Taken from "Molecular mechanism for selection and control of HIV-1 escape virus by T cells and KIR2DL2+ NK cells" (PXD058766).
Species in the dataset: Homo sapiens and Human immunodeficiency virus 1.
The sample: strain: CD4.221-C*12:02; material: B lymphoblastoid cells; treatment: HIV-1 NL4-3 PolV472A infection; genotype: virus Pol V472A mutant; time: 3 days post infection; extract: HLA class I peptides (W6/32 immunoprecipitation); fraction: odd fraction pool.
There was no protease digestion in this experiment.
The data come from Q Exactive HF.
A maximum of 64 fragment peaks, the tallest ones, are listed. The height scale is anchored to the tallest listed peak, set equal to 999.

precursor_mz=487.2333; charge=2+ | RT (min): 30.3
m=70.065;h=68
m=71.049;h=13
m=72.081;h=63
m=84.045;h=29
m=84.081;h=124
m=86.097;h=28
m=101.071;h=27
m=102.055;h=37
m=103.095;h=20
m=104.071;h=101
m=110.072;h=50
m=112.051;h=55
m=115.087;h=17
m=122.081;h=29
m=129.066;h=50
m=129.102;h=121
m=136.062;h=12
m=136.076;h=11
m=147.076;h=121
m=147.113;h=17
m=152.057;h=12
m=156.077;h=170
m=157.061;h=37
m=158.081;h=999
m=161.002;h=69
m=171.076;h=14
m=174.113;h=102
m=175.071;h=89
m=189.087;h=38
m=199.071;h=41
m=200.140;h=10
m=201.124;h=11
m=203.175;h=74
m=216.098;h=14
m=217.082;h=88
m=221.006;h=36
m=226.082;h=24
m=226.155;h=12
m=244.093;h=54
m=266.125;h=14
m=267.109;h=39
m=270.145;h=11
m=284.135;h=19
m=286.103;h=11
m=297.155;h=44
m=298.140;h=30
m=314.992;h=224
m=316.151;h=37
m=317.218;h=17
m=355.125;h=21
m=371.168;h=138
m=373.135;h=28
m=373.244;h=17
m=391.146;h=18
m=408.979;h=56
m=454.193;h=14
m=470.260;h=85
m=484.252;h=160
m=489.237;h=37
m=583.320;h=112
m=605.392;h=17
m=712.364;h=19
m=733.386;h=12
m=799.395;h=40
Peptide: SSSEVISQH
Est. probability: 99%
Modified residues: none
Formula: C39H64N12O17
Calculated mass: 972.4512 Da
Precursor error: +0.8 ppm
Backbone bonds with an ion: 7 of 8
Measured neutral mass: 972.452 Da
Matched peaks: y1 at 156.077, y2 at 284.135, y3 at 371.168, y4 at 484.252, y5 at 583.320, y6 at 712.364, y7 at 799.395, b2 at 175.071, b4 at 391.146, y2-H2O at 266.125, y2-NH3 at 267.109, b2-H2O at 157.061, b3-H2O at 244.093, b4-H2O at 373.135, a2 at 147.076, int SEV-H2O at 298.140, int SEV at 316.151, imm V at 72.081, imm E-H2O at 84.045, imm L/I at 86.097, imm Q at 101.071, imm E at 102.055, imm H at 110.072